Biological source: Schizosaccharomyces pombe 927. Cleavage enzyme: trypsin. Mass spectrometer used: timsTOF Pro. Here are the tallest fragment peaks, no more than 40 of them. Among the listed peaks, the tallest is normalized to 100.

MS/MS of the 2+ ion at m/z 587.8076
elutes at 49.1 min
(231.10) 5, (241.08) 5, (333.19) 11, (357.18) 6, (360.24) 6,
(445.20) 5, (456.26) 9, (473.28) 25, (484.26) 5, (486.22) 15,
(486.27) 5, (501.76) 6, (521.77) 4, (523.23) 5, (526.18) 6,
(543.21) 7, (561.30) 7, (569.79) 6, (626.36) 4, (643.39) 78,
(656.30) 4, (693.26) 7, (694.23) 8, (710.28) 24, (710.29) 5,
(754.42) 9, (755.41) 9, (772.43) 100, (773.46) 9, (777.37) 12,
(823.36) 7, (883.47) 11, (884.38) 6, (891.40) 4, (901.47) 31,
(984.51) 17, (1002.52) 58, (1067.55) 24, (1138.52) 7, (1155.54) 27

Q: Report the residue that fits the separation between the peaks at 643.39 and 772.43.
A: With a residue mass of 129.04, glutamate (E) matches the gap of 129.04.

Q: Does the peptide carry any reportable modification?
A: Modifications to report: none.

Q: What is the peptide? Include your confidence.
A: ATTEEGLNALR
Est. probability: 99%
Alternative assignments: none close

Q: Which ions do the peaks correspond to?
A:
- internal TE, 231.10
- y4-NH3, 456.26
- y4, 473.28
- y9 2+, 501.76
- y6-NH3, 626.36
- y6, 643.39
- y7-H2O, 754.42
- y7, 772.43
- y8-H2O, 883.47
- y8, 901.47
- y9-H2O, 984.51
- y9, 1002.52